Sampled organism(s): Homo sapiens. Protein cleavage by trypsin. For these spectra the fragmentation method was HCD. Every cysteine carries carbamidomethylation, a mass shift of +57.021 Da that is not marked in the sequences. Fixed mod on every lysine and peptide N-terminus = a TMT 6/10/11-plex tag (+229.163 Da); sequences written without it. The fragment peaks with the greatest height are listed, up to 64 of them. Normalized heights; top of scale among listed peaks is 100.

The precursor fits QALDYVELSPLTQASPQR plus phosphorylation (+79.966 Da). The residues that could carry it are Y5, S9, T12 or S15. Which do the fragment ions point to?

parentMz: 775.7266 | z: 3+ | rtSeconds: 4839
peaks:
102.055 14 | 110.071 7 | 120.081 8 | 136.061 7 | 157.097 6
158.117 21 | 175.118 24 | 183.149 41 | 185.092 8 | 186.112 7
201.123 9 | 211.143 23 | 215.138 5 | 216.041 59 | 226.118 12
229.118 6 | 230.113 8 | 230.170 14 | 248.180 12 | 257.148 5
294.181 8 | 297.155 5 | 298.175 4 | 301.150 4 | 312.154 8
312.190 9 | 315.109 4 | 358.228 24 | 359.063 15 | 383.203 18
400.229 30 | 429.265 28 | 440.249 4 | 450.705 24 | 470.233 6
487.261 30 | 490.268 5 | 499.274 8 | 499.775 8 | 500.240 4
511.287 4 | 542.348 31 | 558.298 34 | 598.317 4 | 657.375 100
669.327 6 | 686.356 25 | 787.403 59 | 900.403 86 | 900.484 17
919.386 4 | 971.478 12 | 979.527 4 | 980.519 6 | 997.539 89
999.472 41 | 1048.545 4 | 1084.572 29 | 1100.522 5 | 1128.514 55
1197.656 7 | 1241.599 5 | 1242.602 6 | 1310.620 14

QALDY[Phospho]VELSPLTQASPQR, with Y5 as the site. Y5 accounts for b5 at 900.403, b6 at 999.472 and b7 at 1128.514, which S9 cannot do. Ion evidence (y7 at 787.403, b5 at 900.403 and y9 at 997.539) fits Y5, not T12. The signal assigned to y7 at 787.403, b5 at 900.403 and y9 at 997.539 is compatible with Y5 and not with S15.

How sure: 0.99
Interpreted peaks: imm(E) 102.06, internal SP-CO 157.10, y1 175.12, internal PL-CO 183.15, internal SP 185.09, internal LS 201.12, internal PL 211.14, internal LT 215.14, imm(Y(ph)) 216.04, internal PQ 226.12, internal LD 229.12, internal TQ 230.11, intact tag 230.17, internal PLT-H2O 294.18, internal LSP 298.18, internal TQA 301.15, internal PLT 312.19, b1 358.23, internal DY[Phospho] 359.06, y3-NH3 383.20, y3 400.23, b2 429.27, internal PLTQ 440.25, y4-NH3 470.23, y4 487.26, y9-H2O²⁺ 490.27, y9²⁺ 499.27, y9²⁺ M+1 499.78, internal PLTQA 511.29, b3 542.35, y5 558.30, internal PLTQAS 598.32, b4 657.38, y6-NH3 669.33, y6 686.36, y7 787.40, b5 900.40, y8 900.48, a6 971.48, y9-H2O 979.53, y9-NH3 980.52, y9 997.54, b6 999.47, y10 1084.57, a7 1100.52, b7 1128.51, y11 1197.66, b8 1241.60, b8 M+1 1242.60, b9-H2O 1310.62